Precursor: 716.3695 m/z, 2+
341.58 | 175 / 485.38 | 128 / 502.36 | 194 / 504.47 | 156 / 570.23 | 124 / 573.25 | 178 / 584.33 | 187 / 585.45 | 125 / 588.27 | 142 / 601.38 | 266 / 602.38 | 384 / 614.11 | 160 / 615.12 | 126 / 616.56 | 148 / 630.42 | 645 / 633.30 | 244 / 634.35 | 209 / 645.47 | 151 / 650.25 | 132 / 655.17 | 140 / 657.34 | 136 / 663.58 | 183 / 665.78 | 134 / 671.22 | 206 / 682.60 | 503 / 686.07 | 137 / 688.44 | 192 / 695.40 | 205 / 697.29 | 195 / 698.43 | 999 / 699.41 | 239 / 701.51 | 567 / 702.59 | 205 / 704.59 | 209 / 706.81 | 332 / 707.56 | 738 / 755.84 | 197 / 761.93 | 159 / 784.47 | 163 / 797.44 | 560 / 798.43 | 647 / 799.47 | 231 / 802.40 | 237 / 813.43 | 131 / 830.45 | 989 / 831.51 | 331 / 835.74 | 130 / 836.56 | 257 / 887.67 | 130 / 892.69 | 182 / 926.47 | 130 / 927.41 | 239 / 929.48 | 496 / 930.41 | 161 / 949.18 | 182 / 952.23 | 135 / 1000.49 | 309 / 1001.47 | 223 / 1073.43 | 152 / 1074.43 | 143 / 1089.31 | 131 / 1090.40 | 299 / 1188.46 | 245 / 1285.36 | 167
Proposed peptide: AGSSEAVEAGAELLK - high
Mods: none | Elemental formula: C60H102N16O24 | Calculated monoisotopic mass: 1430.7253 Da | Precursor mass error: -0.6 ppm | Intensity explained: 37%
Identified fragments: y8 at 830.45, parent-H2O^2 at 707.56, y6 at 630.42, y7 at 701.51, y9 at 929.48, b7 at 602.38, y8 iso1 at 831.51, y10 at 1000.49, b9 at 802.40, y10 iso1 at 1001.47, y7 iso1 at 702.59, y4 at 502.36, b7-H2O at 584.33, y5 at 573.25, b9-H2O at 784.47, y8-NH3 at 813.43, y4-NH3 or b6-H2O at 485.38

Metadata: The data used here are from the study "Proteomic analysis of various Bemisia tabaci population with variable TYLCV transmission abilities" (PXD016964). The sample was taken from Bemisia tabaci. Experimental condition: material: whole adult insects; medium: cotton seedlings. Proteolysis was carried out with trypsin. Instrument: LTQ Orbitrap Velos. Fragment m/z values are accurate only to about 0.5.